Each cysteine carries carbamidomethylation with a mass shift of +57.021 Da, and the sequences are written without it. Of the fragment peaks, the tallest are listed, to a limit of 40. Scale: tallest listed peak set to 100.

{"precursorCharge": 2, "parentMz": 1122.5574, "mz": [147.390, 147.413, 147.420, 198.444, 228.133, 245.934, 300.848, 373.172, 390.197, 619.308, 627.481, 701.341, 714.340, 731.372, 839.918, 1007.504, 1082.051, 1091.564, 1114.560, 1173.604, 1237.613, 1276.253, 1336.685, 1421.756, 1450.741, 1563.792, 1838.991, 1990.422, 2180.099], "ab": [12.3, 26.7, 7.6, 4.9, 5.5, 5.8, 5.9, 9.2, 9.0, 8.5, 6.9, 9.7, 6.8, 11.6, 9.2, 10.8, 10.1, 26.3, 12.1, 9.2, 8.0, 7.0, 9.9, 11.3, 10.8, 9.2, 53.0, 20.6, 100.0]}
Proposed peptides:
1. [Acetyl]-TM[Oxidation]DIRPNHTIYINNLNEK, 60%
Peak identities:
mz,ion
390.197,y3
731.372,y6
1007.504,y8
1838.991,y15
1237.613,b10
619.308,b10(2+)
373.172,y3-NH3
714.340,y6-NH3
1173.604,b10-CH4SO
1563.792,b13-CH4SO

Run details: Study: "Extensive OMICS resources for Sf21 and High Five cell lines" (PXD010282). The study's record names Spodoptera frugiperda and Trichoplusia ni. Conditions of this sample: strain: High Five; material: cells; extract: tryptic peptides, high pH reversed-phase prefractionated; method: MaxQuant Andromeda peak list, HCD FTMS. The peptides result from digestion with trypsin. Note that fragments of known charge are reported as if singly charged.